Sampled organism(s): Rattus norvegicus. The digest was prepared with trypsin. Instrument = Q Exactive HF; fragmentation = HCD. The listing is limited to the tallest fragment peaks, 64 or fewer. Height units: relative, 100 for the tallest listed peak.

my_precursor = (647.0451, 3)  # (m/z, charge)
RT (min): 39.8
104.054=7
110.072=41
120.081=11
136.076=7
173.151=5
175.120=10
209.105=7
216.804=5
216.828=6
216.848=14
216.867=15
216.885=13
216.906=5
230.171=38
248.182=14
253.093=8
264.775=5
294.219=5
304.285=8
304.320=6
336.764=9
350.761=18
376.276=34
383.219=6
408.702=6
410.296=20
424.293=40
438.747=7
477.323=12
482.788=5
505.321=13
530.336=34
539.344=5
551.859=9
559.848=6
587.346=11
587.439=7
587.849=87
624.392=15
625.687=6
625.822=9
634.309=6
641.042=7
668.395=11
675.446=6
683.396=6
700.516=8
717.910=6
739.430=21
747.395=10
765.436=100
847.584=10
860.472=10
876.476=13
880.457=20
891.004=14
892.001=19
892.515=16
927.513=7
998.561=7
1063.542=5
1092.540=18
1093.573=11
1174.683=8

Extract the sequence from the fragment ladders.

The 3+ precursor at m/z 647.0451 corresponds to a neutral mass of 1938.113 Da.

y series | from C-terminus | start H2O + H+ (19.018):
y1 376.276: +357.258 = K(+229.16)
y2 505.321: +129.045 = E
y4 765.436: +260.115 = possibly L/I + M(+15.99), or P + Y (order not shown)
y5 880.457: +115.021 = D
y7 1092.540: +212.083 = possibly D + P (order not shown)
MH+ - last y ion: 846.58 = residues left unassigned

b series, read from the N-terminus, starting from a proton (1.007):
b1 587.439: +586.432 = K(+229.16) with the terminal +229.16
b2 700.516: +113.077 = L/I
b3 847.584: +147.068 = F
b ion 1174.683: +327.099 = residues left unassigned

So far the sequence reads (tmt)-K(tmt)LF{212.083}D{260.115}EK(tmt), with masses in place of the unread parts. Each L may be isoleucine.

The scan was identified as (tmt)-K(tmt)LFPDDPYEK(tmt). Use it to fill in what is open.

212.083: PD, 212.080 by calculation
260.115: PY, 260.116 by calculation
Peptide mass: 1938.107 Da (calculated).

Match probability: 99%
Ions assigned: immonium F = 120.081; immonium Y = 136.076; tag ion = 230.171; b1++ = 294.219; b2++ = 350.761; y1 = 376.276; y4++ = 383.219; b3++ = 424.293; y2 = 505.321; b5++ = 530.336; b1 = 587.439; b6++ = 587.849; parent-H2O+++ = 641.042; b2 = 700.516; b8++ = 717.910; y4 = 765.436; b3 = 847.584; y5 = 880.457; y7 = 1092.540; b6 = 1174.683